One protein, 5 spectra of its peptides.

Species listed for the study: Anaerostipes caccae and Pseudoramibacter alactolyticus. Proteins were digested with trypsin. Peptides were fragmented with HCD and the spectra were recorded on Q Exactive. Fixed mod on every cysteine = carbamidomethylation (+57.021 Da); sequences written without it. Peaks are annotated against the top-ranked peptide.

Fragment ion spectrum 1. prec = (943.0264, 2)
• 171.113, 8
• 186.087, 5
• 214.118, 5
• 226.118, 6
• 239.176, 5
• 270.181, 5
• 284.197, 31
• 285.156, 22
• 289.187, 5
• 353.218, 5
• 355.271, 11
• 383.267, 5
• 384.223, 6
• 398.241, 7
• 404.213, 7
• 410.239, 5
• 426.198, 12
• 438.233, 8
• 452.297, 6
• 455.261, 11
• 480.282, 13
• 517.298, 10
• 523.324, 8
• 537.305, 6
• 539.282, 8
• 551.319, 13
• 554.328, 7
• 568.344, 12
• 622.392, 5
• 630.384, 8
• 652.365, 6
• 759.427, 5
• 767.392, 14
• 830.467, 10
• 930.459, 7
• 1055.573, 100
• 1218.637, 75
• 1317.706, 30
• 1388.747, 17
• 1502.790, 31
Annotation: 289.187 -> y3, 404.213 -> y4, 517.298 -> y5, 630.384 -> y6, 759.427 -> y7, 1218.637 -> y11, 1317.706 -> y12, 1388.747 -> y13, 1502.790 -> y14, 171.113 -> b2, 284.197 -> b3, 383.267 -> b4, 568.344 -> b6, 830.467 -> b8, 480.282 -> b5-17, 551.319 -> b6-17, 355.271 -> a4, 186.087 -> internal-NA, 214.118 -> internal-VN, 226.118 -> internal-PQ, 270.181 -> internal-GLV, 285.156 -> internal-VNA, 384.223 -> internal-GLVN, 398.241 -> internal-LVNA, 426.198 -> internal-PQAE, 539.282 -> internal-PQAEL, 652.365 -> internal-PQAELL
Peptide matches:
1. IGLVNAVYPQAELLDAAK 0.99

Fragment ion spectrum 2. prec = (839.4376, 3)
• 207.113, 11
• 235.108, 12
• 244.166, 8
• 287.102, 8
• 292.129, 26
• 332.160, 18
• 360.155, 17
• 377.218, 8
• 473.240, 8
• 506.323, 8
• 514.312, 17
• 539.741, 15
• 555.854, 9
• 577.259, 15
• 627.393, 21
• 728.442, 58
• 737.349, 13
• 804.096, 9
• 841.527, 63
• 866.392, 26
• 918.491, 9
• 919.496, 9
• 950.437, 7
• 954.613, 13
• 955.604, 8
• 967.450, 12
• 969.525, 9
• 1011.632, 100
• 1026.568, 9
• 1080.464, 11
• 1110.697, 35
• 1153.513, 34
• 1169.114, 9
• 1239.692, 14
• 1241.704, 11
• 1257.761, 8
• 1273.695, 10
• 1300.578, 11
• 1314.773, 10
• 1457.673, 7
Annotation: 244.166 -> y2, 514.312 -> y4, 627.393 -> y5, 728.442 -> y6, 841.527 -> y7, 954.613 -> y8, 1011.632 -> y9, 506.323 -> y9(2+), 1110.697 -> y10, 555.854 -> y10(2+), 1257.761 -> y11, 1314.773 -> y12, 969.525 -> y17(2+)
Peptide matches:
1. (ac)-M(ox)EFITYETEGFVGILTINRPK 0.90

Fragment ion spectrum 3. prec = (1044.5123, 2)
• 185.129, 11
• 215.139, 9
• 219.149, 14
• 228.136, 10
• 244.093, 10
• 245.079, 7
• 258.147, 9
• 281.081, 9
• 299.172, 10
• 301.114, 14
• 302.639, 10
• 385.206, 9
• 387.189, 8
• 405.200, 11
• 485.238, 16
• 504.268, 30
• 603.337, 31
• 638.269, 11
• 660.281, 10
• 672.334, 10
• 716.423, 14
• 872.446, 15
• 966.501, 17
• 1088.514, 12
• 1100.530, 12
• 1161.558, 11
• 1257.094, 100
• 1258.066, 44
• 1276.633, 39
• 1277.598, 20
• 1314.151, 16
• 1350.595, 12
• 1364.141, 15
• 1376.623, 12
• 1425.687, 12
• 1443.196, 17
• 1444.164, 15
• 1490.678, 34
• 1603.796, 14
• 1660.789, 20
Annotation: 405.200 -> y3, 504.268 -> y4, 603.337 -> y5, 716.423 -> y6, 1603.796 -> y14, 185.129 -> b2, 299.172 -> b3, 485.238 -> b5, 258.147 -> y2-18, 387.189 -> y3-18, 301.114 -> internal-NEG, 385.206 -> internal-GLDV
Peptide matches:
1. AINEGLDVDMDQAIVVEEK 0.99

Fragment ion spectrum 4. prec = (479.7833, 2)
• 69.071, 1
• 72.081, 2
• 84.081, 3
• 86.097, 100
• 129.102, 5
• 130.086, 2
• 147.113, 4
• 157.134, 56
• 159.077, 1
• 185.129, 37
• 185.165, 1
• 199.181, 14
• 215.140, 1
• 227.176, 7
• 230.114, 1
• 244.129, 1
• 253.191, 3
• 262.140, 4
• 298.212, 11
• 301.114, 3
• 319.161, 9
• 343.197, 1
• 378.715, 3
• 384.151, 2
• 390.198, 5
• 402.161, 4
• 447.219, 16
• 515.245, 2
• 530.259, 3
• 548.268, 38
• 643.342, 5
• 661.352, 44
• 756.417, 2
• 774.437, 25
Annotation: 147.113 -> y1, 262.140 -> y2, 319.161 -> y3, 390.198 -> y4, 447.219 -> y5, 548.268 -> y6, 661.352 -> y7, 774.437 -> y8, 185.129 -> b2, 298.212 -> b3, 129.102 -> y1-18, 130.086 -> y1-17, 244.129 -> y2-18, 530.259 -> y6-18, 643.342 -> y7-18, 378.715 -> y8-18(2+), 157.134 -> a2, 159.077 -> internal-TG, 199.181 -> internal-LI-28, 215.140 -> internal-LT, 227.176 -> internal-LI, 230.114 -> internal-TGA, 301.114 -> internal-GAGD, 343.197 -> internal-LTGA, 84.081 -> immonium K-17, 86.097 -> immonium L/I
Peptide matches:
1. ALILTGAGDK 0.99

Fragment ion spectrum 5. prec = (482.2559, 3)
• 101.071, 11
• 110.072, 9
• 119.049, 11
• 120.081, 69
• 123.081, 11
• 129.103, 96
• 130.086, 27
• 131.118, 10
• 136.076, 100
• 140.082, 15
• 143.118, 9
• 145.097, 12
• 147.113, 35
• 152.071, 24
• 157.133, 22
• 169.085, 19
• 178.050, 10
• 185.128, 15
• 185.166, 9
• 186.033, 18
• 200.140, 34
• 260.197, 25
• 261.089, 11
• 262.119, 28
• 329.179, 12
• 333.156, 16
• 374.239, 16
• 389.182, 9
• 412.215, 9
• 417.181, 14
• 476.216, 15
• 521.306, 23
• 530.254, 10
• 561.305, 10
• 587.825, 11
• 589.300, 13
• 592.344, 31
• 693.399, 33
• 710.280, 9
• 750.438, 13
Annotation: 147.113 -> y1, 260.197 -> y2, 374.239 -> y3, 521.306 -> y4, 592.344 -> y5, 693.399 -> y6, 200.140 -> b2, 329.179 -> b3, 476.216 -> b4, 589.300 -> b5, 129.103 -> y1-18, 130.086 -> y1-17, 561.305 -> a5, 262.119 -> internal-FN, 333.156 -> internal-AFN, 120.081 -> immonium F, 136.076 -> immonium Y
Peptide matches:
1. AKEM(ox)IYTAFNIK 0.99

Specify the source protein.
short-chain-enoyl-CoA hydratase (crt, B0M9N3, Anaerostipes caccae).

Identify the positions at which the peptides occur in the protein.
MEFITYETEGFVGILTINRPK (1-21), ALILTGAGDK (48-57), AKEMIYTAFNIK (155-166), IGLVNAVYPQAELLDAAK (173-190), AINEGLDVDMDQAIVVEEK (210-228).

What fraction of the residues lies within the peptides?
80 of 258 amino acid residues (31%).